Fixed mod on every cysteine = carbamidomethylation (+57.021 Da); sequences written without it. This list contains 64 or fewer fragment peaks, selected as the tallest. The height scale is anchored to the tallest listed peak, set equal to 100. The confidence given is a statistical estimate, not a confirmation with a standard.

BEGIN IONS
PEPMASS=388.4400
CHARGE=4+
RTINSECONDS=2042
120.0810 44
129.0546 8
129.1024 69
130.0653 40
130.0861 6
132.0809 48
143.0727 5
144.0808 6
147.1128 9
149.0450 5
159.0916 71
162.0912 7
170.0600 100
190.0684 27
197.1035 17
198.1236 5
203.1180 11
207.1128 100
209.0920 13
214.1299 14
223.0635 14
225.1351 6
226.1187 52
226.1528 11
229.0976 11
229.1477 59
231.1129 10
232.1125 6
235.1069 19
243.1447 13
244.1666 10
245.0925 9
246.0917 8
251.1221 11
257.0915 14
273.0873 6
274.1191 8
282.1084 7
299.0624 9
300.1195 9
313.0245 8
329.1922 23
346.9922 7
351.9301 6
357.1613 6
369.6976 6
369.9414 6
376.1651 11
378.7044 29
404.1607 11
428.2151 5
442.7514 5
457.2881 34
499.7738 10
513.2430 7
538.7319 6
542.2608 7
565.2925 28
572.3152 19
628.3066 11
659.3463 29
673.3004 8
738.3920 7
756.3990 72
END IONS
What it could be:
* WSFMN(deam)KPSDGRPK 65%
* WSFMNKPSDGRPK via the M+1 peak 35%
The extra dalton could be deamidation or an isotope peak.
Protein: NADH dehydrogenase [ubiquinone] flavoprotein 1, mitochondrial (NDUFV1, P49821)
Protein positions: 99-111
Species: Homo sapiens
Annotated peaks for the leading candidate:
756.3990 y7
159.0916 imm W
129.1024 y1-H2O
229.1477 y4 2+
120.0810 imm F
457.2881 y4
659.3463 y6
378.7044 y7 2+
572.3152 y5
226.1528 y2-H2O
244.1666 y2
147.1128 y1
300.1195 PSD internal
274.1191 b2
738.3920 y7-H2O
282.1084 PSD-H2O internal
513.2430 PSDGR internal
538.7319 b9-H2O 2+
369.6976 y7-H2O 2+
130.0861 y1-NH3
428.2151 N(deam)KPS internal
442.7514 y8 2+

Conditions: This sample is of Homo sapiens origin. The digestion used trypsin. Fragmentation mode: HCD.